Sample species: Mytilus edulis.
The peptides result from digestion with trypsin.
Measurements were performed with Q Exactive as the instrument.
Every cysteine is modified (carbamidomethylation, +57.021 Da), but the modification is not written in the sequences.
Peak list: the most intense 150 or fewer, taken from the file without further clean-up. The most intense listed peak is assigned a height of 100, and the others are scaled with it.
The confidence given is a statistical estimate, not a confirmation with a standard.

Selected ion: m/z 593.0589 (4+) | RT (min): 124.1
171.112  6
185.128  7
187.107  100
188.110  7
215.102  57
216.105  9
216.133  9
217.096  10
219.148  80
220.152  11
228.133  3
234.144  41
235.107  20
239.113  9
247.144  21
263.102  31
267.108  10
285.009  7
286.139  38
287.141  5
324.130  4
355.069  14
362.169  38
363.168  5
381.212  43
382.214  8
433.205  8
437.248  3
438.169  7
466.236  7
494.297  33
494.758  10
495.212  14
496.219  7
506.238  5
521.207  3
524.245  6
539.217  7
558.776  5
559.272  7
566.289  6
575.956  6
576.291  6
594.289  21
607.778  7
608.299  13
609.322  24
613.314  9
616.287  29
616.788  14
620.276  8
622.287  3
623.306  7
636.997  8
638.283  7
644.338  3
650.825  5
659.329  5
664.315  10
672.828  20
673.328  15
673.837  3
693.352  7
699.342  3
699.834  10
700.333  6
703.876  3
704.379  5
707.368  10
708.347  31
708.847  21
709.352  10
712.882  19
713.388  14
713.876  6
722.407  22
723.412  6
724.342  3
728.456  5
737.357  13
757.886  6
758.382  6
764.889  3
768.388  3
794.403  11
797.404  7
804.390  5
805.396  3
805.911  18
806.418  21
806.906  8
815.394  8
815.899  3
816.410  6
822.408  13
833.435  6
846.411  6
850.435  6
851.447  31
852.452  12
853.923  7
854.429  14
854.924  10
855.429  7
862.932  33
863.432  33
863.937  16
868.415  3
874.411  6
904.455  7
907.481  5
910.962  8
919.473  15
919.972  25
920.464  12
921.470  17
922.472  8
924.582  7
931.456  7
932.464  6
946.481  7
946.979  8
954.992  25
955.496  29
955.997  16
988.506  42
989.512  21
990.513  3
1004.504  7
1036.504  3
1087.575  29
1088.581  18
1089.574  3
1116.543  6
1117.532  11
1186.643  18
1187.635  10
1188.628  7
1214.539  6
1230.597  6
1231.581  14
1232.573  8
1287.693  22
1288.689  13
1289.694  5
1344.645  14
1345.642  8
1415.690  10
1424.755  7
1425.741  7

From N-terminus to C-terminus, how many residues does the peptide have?
21 residues.

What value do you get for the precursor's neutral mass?
2368.206 Da; that is (m/z − 1.00728) times 4.

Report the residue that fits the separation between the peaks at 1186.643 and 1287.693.
Peak-to-peak difference 101.050; matches threonine (T), residue mass 101.048.

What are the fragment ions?
234.144 -> y2 +SK, 381.212 -> y3 +F, 494.297 -> y4 +I, 609.322 -> y5 +D, 722.407 -> y6 +L, 851.447 -> y7 +E, 988.506 -> y8 +H, 494.758 -> y8++, 1087.575 -> y9 +V, 1186.643 -> y10 +V, 1287.693 -> y11 +T, 1424.755 -> y12 +H, 712.882 -> y12++, 805.911 -> y14++ +GE, 862.932 -> y15++ +N, 919.473 -> y16++ +L, 613.314 -> y16+++, 954.992 -> y17++ +A, 636.997 -> y17+++, 247.144 -> b2 +VF, 362.169 -> b3 +D, 216.133 -> y2-H2O, 833.435 -> y7-H2O, 703.876 -> y12-H2O++, 768.388 -> y13-H2O++, 797.404 -> y14-NH3++, 853.923 -> y15-H2O++, 910.962 -> y16-NH3++, 946.481 -> y17-NH3++, 219.148 -> a2, 171.112 -> int VA, 185.128 -> int AL, 187.107 -> int DV-CO, 215.102 -> int DV, 217.096 -> int FS-H2O, 228.133 -> int LN, 235.107 -> int FS, 239.113 -> int HT, 263.102 -> int FD, 267.108 -> int EH, 286.139 -> int DVA, 324.130 -> int GEH, 433.205 -> int FDVA, 437.248 -> int HTVV, 438.169 -> int NGEH, 188.110 -> int DV-CO M+1, 216.105 -> int DV M+1, 220.152 -> a2 M+1, 287.141 -> int DVA M+1, 382.214 -> y3 M+1, 704.379 -> y12-H2O++ M+1, 713.388 -> y12++ M+1, 723.412 -> y6 M+1, 806.418 -> y14++ M+1, 852.452 -> y7 M+1, 854.429 -> y15-H2O++ M+1, 854.924 -> y15-H2O++ M+2, 855.429 -> y15-H2O++ M+3, 863.432 -> y15++ M+1, 863.937 -> y15++ M+2, 919.972 -> y16++ M+1, 946.979 -> y17-NH3++ M+1, 955.496 -> y17++ M+1, 955.997 -> y17++ M+2, 989.512 -> y8 M+1, 990.513 -> y8 M+2, 1088.581 -> y9 M+1, 1288.689 -> y11 M+1, 1289.694 -> y11 M+2

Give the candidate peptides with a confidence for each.
VFDVALNGEHTVVHELDIFSK
Posterior probability: 0.99

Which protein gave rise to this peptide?
Cyclic nucleotide-binding domain-containing protein (MEDL_13021, A0A8S3QRD1), residues 2 to 22; it is shared, with other genes numbering 1.

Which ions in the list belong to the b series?
b2 and b3.

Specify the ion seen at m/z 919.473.
That peak, m/z 919.473, is y16++: the last 16 residues (LNGEHTVVHELDIFSK), charge 2+.